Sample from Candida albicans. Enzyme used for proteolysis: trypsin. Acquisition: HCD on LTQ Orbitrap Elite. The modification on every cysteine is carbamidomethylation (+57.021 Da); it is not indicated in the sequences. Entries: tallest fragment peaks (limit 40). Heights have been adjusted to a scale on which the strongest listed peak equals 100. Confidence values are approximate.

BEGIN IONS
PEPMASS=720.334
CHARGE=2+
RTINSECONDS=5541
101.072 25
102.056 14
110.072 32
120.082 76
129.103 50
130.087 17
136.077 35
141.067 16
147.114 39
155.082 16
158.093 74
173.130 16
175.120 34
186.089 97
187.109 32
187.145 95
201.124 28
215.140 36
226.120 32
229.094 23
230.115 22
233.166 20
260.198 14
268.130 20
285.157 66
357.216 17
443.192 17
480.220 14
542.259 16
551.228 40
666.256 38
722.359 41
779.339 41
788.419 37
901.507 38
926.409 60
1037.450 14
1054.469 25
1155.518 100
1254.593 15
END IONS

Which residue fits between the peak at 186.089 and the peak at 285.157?
Between the peaks lies a gap of 99.068, matching valine (V), for which the residue mass is 99.068.

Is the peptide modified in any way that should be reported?
Nope.

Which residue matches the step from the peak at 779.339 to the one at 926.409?
It works out to 147.070, which fits phenylalanine (F) (residue mass 147.068).

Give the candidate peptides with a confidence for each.
- NAVTQFIDECSR 99%

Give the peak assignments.
101.072 is immonium Q; 102.056 is immonium E; 120.082 is immonium F; 158.093 is a2; 173.130 is internal-VT-CO; 175.120 is y1; 186.089 is b2; 201.124 is internal-VT; 230.115 is internal-TQ; 268.130 is b3-NH3; 285.157 is b3; 551.228 is y4; 666.256 is y5; 779.339 is y6; 926.409 is y7; 1037.450 is y8-NH3; 1054.469 is y8; 1155.518 is y9; 1254.593 is y10

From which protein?
Conserved oligomeric Golgi complex subunit 3 (SEC34, Q59WC9), residues 678 to 689.

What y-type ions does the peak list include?
y1, y4, y5, y6, y7, y8, y9 and y10.

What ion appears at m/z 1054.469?
m/z 1054.469 = y8; the last 8 residues (QFIDECSR), charge 1+.

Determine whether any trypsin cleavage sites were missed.
The peptide contains none.